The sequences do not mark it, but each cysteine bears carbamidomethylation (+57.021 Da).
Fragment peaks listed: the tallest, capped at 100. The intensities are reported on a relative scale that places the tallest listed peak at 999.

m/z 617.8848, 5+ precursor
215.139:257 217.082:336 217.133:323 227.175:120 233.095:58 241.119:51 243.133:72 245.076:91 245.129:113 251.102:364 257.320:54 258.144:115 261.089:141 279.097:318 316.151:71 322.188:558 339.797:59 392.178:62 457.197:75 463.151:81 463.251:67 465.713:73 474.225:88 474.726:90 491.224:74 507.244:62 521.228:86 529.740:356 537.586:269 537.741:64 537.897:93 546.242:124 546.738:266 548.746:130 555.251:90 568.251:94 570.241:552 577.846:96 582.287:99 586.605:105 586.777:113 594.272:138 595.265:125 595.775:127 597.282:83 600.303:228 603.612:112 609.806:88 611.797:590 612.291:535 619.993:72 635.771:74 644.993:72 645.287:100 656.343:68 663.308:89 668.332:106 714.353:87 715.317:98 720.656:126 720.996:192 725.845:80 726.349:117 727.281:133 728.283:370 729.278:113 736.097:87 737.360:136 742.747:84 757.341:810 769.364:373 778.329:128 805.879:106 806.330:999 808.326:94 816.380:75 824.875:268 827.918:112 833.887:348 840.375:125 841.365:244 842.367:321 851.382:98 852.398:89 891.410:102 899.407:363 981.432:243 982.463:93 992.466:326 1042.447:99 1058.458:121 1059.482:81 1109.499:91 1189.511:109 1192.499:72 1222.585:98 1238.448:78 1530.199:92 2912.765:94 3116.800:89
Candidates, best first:
* SEEKLDNNQMVMESDILQEDHHTSQK (confidence 0.99)
Elemental formula: C125H201N37O50S2
Share of listed intensity explained: 37%
Assignments: 217.082 is b2+; 258.144 is y2-NH3+; 316.151 is internal SDI; 457.197 is b4-NH3+; 463.151 is internal MESD; 463.251 is y4+; 465.713 is b8++; 474.225 is b4+; 491.224 is y8++; 521.228 is b9-NH3++; 529.740 is b9++; 546.242 is y9-H2O++; 546.738 is y9-NH3++; 555.251 is y9++; 595.265 is b10++; 600.303 is y5+; 611.797 is y10++; 668.332 is y11++; 725.845 is y12++; 726.349 is y12++ 13C; 737.360 is y6+; 757.341 is y19+++; 769.364 is y13++; 816.380 is b7+; 824.875 is y14-H2O++; 833.887 is y14++; 852.398 is y7+; 899.407 is y15++; 981.432 is y8+; 1058.458 is b9+; 1109.499 is y9+; 1189.511 is b10+; 1222.585 is y10+

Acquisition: The material is from Homo sapiens. The sample: strain: LoVo. The proteins had been digested by trypsin. The fragments were produced by HCD.